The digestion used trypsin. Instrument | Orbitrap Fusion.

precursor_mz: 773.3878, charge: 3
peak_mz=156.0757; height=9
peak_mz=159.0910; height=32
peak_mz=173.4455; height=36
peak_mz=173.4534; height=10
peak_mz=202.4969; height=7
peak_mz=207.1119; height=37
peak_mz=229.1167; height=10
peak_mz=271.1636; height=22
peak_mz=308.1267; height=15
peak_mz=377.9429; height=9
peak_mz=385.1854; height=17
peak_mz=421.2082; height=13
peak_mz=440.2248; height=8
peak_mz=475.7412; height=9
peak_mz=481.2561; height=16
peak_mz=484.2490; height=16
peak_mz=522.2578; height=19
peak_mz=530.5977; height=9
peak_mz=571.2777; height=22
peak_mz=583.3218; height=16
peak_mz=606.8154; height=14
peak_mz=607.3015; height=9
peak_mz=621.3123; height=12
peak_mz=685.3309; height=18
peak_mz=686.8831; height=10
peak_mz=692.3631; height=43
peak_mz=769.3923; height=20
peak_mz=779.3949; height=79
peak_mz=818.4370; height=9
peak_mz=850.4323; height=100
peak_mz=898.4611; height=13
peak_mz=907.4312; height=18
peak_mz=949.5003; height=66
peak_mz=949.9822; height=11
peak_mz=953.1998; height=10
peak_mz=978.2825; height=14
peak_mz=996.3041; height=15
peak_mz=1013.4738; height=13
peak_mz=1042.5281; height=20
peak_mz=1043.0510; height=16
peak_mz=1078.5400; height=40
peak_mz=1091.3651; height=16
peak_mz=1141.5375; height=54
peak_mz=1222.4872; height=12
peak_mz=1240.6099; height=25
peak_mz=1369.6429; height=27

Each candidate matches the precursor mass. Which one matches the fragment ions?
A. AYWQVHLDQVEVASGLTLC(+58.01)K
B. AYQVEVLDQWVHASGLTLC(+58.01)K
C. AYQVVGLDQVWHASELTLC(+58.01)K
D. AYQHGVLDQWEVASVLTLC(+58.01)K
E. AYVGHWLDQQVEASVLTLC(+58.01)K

Option A. Matched b and y ions: 16 for A, 7 for B, 4 for C, 5 for D and 4 for E.

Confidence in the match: 99%
Peaks accounted for:
159.0910: W immonium
207.1119: a_2
229.1167: LD internal
308.1267: y_2
421.2082: y_3
522.2578: y_4
571.2777: b_9²⁺
685.3309: b_11²⁺
692.3631: y_6
779.3949: y_7
850.4323: y_8
898.4611: b_7
949.5003: y_9
1013.4738: b_8
1042.5281: y_18²⁺
1078.5400: y_10
1141.5375: b_9
1240.6099: b_10
1369.6429: b_11